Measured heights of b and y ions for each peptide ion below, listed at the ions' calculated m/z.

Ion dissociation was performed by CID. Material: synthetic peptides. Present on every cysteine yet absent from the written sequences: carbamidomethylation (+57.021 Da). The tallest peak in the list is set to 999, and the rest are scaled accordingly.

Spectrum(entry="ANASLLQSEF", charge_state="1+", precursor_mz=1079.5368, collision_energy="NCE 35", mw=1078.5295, mz_array=[382.161,457.241,510.219,570.325,623.304,698.383,736.388,785.415,823.420,894.457,914.458], intensity_array=[20,60,100,150,180,400,70,350,50,120,999], label=["y3","b5","y4","b6","y5","b7","y6","b8","y7","y8","b9"])

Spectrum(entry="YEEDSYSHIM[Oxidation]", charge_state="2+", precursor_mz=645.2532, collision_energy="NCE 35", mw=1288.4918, mz_array=[279.137,293.113,416.196,422.156,499.200,503.228,537.183,563.721,624.215,666.292,753.324,787.278,868.351,874.310,997.393,1011.369,1124.453,1126.436], intensity_array=[50,480,90,130,20,280,130,30,70,180,260,60,350,20,999,50,90,40], label=["y2","b2","y3","b3","y8²⁺","y4","b4","y9²⁺","b5","y5","y6","b6","y7","b7","y8","b8","b9","y9"])

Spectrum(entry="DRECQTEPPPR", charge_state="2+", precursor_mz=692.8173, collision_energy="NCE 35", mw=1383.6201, mz_array=[272.135,369.224,401.178,466.277,595.320,635.304,790.315,824.426,919.357,984.457,1016.410,1113.499], intensity_array=[30,20,10,999,10,679,40,10,919,20,20,30], label=["b2","y3","b3","y4","y5","y10²⁺","b6","y7","b7","y8","b8","y9"])

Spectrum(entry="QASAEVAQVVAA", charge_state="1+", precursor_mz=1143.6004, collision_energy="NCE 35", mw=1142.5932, mz_array=[487.215,558.325,586.283,657.320,785.379,786.436,857.473,884.447,983.516,1054.553], intensity_array=[20,20,60,90,160,30,40,739,999,879], label=["b5","y6","b6","b7","b8","y8","y9","b9","b10","b11"])

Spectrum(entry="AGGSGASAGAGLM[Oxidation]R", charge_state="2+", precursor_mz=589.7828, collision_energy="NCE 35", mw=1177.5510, mz_array=[175.119,273.119,322.154,330.141,389.697,401.178,435.238,453.727,488.210,492.260,497.243,525.753,554.264,559.247,563.297,620.318,687.306,744.327,778.388,857.411,993.478,1004.447], intensity_array=[40,30,160,70,10,90,130,70,70,480,20,30,170,330,70,999,120,30,559,80,20,110], label=["y1","b4","y2","b5","y8²⁺","b6","y3","y10²⁺","b7","y4","y11²⁺","y12²⁺","y13²⁺","b8","y5","y6","b10","b11","y8","b12","y11","b13"])

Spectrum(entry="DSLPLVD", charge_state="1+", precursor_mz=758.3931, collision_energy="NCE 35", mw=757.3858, mz_array=[413.203,443.250,526.287,556.334,625.356,643.366], intensity_array=[10,659,120,60,999,20], label=["b4","y4","b5","y5","b6","y6"])

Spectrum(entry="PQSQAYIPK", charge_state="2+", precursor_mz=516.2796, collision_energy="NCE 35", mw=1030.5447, mz_array=[147.113,226.119,244.166,313.151,357.250,441.209,467.753,591.350,675.310,719.409,788.394,806.441,885.446,934.499], intensity_array=[10,380,589,60,120,70,40,90,160,80,509,999,20,110], label=["y1","b2","y2","b3","y3","b4","y8²⁺","y5","b6","y6","b7","y7","b8","y8"])

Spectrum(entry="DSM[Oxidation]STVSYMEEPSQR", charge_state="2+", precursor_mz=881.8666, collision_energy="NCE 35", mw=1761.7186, mz_array=[350.102,390.210,437.134,487.262,520.229,538.181,616.305,637.250,707.319,724.282,745.348,780.837,824.353,876.388,1018.386,1039.451,1126.483,1147.428,1225.552,1276.471,1326.599,1373.524,1413.631,1588.614], intensity_array=[30,20,20,999,50,40,440,80,20,60,250,30,30,150,110,190,639,170,150,420,40,10,30,30], label=["b3","y3","b4","y4","y8²⁺","b5","y5","b6","y12²⁺","b7","y6","y13²⁺","y14²⁺","y7","b9","y8","y9","b10","y10","b11","y11","b12","y12","b14"])

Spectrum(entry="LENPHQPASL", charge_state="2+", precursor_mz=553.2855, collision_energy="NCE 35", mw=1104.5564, mz_array=[219.134,243.134,290.171,357.177,375.201,387.224,408.704,432.222,444.222,454.230,487.738,496.743,515.282,591.289,652.341,719.347,749.394,816.400,863.437,887.437,974.469,992.480], intensity_array=[340,549,20,240,10,470,30,240,220,10,979,230,120,160,280,539,609,20,999,739,90,50], label=["y2","b2","y3","b3","y7²⁺","y4","b7²⁺","y8²⁺","b8²⁺","b4","b9²⁺","y9²⁺","y5","b5","y6","b6","y7","b7","y8","b8","b9","y9"])

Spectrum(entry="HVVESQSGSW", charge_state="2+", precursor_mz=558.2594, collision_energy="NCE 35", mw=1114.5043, mz_array=[205.097,237.135,292.129,336.203,349.151,412.698,436.183,456.215,465.246,552.278,651.273,680.336,767.368,780.316,824.390,911.422], intensity_array=[512,26,179,77,102,26,461,154,359,51,230,538,179,128,282,999], label=["y1","b2","y2","b3","y3","b8²⁺","y4","b9²⁺","b4","b5","y6","b6","b7","y7","b8","b9"])

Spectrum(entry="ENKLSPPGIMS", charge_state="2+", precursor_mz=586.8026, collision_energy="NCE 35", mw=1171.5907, mz_array=[237.090,372.188,468.761,485.272,504.249,534.281,572.304,601.301,669.357,688.333,801.417,929.512,936.515], intensity_array=[90,20,60,50,50,180,390,999,20,110,40,20,140], label=["y2","b3","b9²⁺","b4","y5","b10²⁺","b5","y6","b6","y7","y8","y9","b9"])

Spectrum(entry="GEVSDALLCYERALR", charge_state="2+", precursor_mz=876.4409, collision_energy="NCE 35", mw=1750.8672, mz_array=[288.203,359.240,373.172,484.243,488.199,515.341,540.785,559.236,597.327,632.845,644.384,672.320,690.359,732.843,733.875,783.409,785.404,789.385,807.447,847.930,945.435,967.478,1080.562,1108.498,1193.646,1237.541,1393.642,1464.679,1577.763], intensity_array=[90,50,10,30,10,100,50,20,40,999,30,50,50,20,30,370,30,20,40,120,10,40,30,20,20,20,30,420,160], label=["y2","y3","b4","y7²⁺","b5","y4","y8²⁺","b6","y9²⁺","y10²⁺","y5","b7","y11²⁺","b13²⁺","y12²⁺","y13²⁺","b8","b14²⁺","y6","y14²⁺","b9","y7","y8","b10","y9","b11","b12","b13","b14"])

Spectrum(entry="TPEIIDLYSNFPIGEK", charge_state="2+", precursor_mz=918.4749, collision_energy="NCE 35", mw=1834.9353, mz_array=[328.150,333.177,441.234,446.261,543.314,554.318,669.345,690.382,754.903,782.429,804.425,819.425,867.951,891.457,945.493,1032.525,1054.520,1146.568,1167.604,1282.631,1293.636,1390.689,1395.715,1503.773,1508.800,1560.794,1637.842,1689.837], intensity_array=[70,100,170,20,529,150,260,300,50,240,250,20,80,899,220,60,999,90,370,889,380,10,559,120,100,20,50,60], label=["b3","y3","b4","y4","y5","b5","b6","y6","y13²⁺","b7","y7","y14²⁺","y15²⁺","y8","b8","b9","y9","b10","y10","y11","b11","b12","y12","b13","y13","b14","y14","b15"])